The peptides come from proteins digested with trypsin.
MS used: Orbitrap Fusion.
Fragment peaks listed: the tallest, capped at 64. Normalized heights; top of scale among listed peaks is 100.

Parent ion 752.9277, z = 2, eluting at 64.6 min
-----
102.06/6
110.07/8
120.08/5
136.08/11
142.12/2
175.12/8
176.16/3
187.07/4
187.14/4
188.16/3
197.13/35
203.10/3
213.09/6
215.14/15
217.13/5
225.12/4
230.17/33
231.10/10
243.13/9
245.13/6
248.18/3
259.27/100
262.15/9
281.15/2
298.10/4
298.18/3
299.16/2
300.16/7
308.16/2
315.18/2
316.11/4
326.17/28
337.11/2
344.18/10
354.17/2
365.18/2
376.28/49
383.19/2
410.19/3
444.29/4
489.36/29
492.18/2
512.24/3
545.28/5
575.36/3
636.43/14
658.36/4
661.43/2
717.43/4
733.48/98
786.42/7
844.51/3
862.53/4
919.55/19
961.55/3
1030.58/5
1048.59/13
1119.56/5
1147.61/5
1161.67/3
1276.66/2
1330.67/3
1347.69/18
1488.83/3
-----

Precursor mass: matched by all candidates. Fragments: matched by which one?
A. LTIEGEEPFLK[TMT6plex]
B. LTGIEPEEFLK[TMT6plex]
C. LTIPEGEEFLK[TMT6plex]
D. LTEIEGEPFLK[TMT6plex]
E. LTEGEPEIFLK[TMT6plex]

Answer: D

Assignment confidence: 99%
Marked peaks:
y1 376.28
y2 489.36
y3 636.43
y4 733.48
y5 862.53
y6 919.55
y7 1048.59
y8 1161.67
b2 215.14
b3 344.18
y5-H2O 844.51
y7-H2O 1030.58
b2-H2O 197.13
b3-H2O 326.17
a2 187.14
int. EG 187.07
int. TE-CO 203.10
int. TE-H2O 213.09
int. PF-CO 217.13
int. EI-H2O 225.12
int. TE 231.10
int. EI 243.13
int. PF 245.13
int. EGE-H2O 298.10
int. IEG 300.16
int. EGE 316.11
Imm-E 102.06
Imm-F 120.08
intact tag 230.17